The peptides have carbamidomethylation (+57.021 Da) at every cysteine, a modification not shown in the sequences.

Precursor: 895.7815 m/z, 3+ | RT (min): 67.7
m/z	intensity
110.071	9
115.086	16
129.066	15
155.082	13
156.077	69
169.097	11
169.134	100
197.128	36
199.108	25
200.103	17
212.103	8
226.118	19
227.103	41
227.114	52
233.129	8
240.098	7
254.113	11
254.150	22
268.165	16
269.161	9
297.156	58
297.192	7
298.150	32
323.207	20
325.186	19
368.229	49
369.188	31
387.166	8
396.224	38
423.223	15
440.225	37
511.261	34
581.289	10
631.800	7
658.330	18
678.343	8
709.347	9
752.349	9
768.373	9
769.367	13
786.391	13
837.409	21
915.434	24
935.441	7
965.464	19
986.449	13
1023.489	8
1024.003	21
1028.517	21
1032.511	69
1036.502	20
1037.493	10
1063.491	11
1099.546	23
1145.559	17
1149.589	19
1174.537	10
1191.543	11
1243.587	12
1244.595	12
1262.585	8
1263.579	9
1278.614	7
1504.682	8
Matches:
* AGAPVPEPPKEEQQQALEQFAAAAAH: firm
Elemental formula: C118H181N33O39
Bonds covered: 17 of 25
Protein: Band 4.1-like protein 3 (EPB41L3, Q9Y2J2)
Peak labels: 169.134 (internal PV-CO), 156.077 (y(1)), 1032.511 (y(19)++), 297.156 (b(4)), 227.114 (y(2)), 368.229 (a(5)), 227.103 (internal PE), 396.224 (b(5)), 440.225 (y(5)), 197.128 (internal PV), 511.261 (y(6)), 298.150 (y(3)), 369.188 (y(4)), 199.108 (internal PE-CO), 915.434 (y(9)), 1099.546 (y(11)), 1024.003 (y(19)-NH3++), 1028.517 (y(10)), 323.207 (internal PPK), 226.118 (internal GAP), 325.186 (internal GAPV), 658.330 (y(7)), 200.103 (b(3)), 1145.559 (y(21)++), 268.165 (internal APV), 423.223 (internal PVPE), 129.066 (b(2)), 769.367 (y(8)-NH3), 786.391 (y(8)), 169.097 (internal AP), 581.289 (internal PPKEE), 709.347 (internal PPKEEQ), 110.071 (imm(H)), 269.161 (a(4)), 678.343 (y(13)++)

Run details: Sample from Homo sapiens. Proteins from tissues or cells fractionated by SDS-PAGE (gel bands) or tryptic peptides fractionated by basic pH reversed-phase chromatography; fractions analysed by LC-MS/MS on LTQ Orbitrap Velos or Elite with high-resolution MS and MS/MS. Fragmentation was carried out by HCD.